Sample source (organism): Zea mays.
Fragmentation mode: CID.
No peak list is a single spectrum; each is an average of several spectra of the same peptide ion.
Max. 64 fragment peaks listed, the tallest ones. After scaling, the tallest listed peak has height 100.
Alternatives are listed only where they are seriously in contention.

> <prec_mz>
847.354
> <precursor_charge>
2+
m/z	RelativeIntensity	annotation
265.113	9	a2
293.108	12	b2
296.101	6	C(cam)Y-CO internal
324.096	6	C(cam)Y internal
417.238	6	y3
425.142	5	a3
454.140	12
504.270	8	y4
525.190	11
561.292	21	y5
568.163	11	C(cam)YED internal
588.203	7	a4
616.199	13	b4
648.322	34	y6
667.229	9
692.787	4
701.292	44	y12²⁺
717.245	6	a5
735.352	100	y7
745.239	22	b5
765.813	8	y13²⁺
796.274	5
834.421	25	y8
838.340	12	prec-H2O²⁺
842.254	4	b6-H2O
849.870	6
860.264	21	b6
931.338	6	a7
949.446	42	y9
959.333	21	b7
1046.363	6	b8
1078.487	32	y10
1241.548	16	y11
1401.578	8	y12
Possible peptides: {"YEC(cam)YEDVSSGSEIR": "99%"}
Formula: C70H104N18O29S; Matched intensity: 92%; Order taken from the database: E12-R14